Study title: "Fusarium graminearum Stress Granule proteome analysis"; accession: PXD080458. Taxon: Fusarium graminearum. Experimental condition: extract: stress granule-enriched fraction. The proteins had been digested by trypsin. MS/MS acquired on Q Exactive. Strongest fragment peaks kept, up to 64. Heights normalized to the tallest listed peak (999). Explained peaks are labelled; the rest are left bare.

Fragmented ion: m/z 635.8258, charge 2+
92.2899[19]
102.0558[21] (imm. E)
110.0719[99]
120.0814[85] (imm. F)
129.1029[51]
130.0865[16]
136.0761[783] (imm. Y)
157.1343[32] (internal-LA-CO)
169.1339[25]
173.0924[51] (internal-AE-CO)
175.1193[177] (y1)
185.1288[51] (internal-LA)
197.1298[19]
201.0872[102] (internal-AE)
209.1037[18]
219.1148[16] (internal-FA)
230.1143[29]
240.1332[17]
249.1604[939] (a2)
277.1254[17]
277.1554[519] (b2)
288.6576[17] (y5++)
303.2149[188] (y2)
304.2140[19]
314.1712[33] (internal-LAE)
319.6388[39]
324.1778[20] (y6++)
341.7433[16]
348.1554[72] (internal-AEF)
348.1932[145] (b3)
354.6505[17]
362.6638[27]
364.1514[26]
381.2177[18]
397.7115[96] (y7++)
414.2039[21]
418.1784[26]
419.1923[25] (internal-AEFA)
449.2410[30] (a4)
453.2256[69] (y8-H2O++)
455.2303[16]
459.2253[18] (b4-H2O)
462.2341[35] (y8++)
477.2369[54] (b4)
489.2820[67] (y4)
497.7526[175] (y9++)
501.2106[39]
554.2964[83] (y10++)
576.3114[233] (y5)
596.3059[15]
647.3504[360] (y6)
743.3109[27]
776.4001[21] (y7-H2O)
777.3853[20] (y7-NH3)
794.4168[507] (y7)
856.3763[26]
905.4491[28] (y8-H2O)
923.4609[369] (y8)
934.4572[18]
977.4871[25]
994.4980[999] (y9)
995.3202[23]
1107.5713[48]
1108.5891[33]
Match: YLAEFASGEKR (99%)
Modified residues: none
Chemical formula: C57H87N15O18
Precursor mass error: +1.3 ppm
Cleavages seen: 9 of 10
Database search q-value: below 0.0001
Protein's organism: Gibberella zeae
Neutral mass: 1269.637 Da